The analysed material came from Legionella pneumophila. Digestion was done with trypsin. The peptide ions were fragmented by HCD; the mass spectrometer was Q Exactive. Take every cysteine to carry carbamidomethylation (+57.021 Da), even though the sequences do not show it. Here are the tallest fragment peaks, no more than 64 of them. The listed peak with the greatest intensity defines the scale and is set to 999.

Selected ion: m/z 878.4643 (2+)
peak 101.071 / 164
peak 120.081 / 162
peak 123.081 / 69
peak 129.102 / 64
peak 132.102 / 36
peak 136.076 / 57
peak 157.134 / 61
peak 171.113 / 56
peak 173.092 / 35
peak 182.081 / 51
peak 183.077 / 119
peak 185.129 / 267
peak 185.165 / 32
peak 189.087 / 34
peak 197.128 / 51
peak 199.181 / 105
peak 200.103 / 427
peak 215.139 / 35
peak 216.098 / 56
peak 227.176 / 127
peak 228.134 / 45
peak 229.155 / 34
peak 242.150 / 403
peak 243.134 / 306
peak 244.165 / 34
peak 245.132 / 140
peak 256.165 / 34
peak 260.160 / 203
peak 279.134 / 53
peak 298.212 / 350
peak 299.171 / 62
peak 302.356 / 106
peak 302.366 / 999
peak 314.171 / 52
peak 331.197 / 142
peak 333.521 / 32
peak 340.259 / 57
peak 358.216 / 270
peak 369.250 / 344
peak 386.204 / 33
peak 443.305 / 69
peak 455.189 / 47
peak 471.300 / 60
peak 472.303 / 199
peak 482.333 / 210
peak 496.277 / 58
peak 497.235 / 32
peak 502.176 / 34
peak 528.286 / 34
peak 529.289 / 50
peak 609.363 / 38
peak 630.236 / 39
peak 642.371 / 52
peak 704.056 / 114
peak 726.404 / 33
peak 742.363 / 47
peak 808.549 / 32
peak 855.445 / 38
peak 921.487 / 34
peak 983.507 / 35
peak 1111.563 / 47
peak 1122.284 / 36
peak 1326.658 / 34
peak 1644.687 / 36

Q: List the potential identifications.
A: ALLALDEEQQSQVAQL 99%

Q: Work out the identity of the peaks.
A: {"immonium Q": 101.07, "y1": 132.10, "a2": 157.13, "b2": 185.13, "y2-H2O": 242.15, "y2-NH3": 243.13, "y2": 260.16, "b3": 298.21, "int. QVA": 299.17, "y3-NH3": 314.17, "y3": 331.20, "b4": 369.25, "int. SQVA": 386.20, "b5": 482.33, "int. DEEQ": 502.18, "b7": 726.40, "b8": 855.45, "b9": 983.51, "b10": 1111.56, "b12": 1326.66}